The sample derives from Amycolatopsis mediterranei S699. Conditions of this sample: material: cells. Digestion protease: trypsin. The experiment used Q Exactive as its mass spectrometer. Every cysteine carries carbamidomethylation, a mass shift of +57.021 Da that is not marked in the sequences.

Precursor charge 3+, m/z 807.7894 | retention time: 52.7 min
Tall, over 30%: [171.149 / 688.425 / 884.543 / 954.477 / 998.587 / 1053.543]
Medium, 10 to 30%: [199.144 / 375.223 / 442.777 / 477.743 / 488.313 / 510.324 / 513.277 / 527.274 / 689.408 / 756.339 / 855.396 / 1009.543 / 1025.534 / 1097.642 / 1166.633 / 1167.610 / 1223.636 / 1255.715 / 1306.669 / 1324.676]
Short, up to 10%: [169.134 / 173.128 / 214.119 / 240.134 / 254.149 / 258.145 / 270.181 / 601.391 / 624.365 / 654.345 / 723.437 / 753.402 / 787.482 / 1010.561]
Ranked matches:
1) VVAFAHQSNVLGTVNPVSLLVEK (prob. 0.99)
Formula: C110H181N29O32; Matched intensity: 82%; Protein: Cysteine desulfurase (RAM_14395, A0A9R0NVE9); Location: 185-207; Taxon: Amycolatopsis mediterranei; Observed mass: 2420.346 Da; Order not shown by the fragments: F4-Q7, S8-N9, V21-K23
Peak assignments: 171.149 a2 | 199.144 b2 | 214.119 internal NV | 258.145 y2-H2O | 270.181 b3 | 375.223 y3 | 442.777 y8++ | 477.743 b9++ | 488.313 y4 | 510.324 internal PVSLL | 527.274 b10++ | 601.391 y5 | 654.345 b13-NH3++ | 688.425 y6 | 753.402 b7 | 787.482 y7 | 884.543 y8 | 954.477 b9 | 998.587 y9 | 1053.543 b10 | 1097.642 y10 | 1166.633 b11 | 1223.636 b12 | 1255.715 y12 | 1306.669 b13-H2O | 1324.676 b13